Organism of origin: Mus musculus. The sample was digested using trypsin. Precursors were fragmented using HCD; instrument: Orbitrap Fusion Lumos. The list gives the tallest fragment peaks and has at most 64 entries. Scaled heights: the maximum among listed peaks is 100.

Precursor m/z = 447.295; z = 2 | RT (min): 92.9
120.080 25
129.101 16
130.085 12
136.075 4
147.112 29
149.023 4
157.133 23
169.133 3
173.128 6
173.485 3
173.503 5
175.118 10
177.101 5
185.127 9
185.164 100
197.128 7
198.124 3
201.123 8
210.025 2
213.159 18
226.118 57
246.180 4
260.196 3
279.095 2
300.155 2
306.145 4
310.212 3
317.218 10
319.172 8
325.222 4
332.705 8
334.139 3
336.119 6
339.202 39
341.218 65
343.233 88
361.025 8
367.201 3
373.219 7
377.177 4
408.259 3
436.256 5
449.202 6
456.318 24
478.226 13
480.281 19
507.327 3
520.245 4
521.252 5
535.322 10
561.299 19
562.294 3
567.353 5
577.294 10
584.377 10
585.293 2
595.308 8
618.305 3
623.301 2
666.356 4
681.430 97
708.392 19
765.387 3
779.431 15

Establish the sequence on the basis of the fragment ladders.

The 2+ precursor ion, m/z 447.295, has neutral mass 892.575 Da.

y series, C-terminal residue first, counted from water plus a proton (19.018):
y1 147.112: +128.094 = K
y2 246.180: +99.068 = V
y3 343.233: +97.053 = P
y4 456.318: +113.085 = L/I
y5 584.377: +128.059 = Q
y6 681.430: +97.053 = P
Subtracting the last y ion from MH+: 212.15 = a gap (could be L/I + V, in either order)

From a start of one proton (1.007), the b ions read from the N-terminal end:
b2 213.159: +212.152 = a gap (could be L/I + V, in either order)
b3 310.212: +97.053 = P

These steps get as far as <gap 212.152>PQLPVK, leaving the gaps open. Read L as L or I.

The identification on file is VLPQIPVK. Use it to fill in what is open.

Gap 212.152 -> VL (212.152)
The peptide's calculated mass is 892.575 Da.

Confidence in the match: secure
Ions assigned:
a2: 185.164
y6: 681.430
y3: 343.233
y6 2+: 341.218
PQ internal: 226.118
LPQ internal: 339.202
y1: 147.112
y4: 456.318
b2: 213.159
y1-H2O: 129.101
y1-NH3: 130.085
y5: 584.377
PQIPV internal: 535.322
y6-NH3 2+: 332.705
PV internal: 197.128
PQIP internal: 436.256
y5-NH3: 567.353
y2: 246.180
y3-H2O: 325.222
PV-CO internal: 169.133
PQ-CO internal: 198.124
b3: 310.212
Likely interfering peptide: MKFNPFVTSDR (3+), giving y1 175.118, y3 377.177, y4 478.226, b4 521.252, y5 577.294, b5 618.305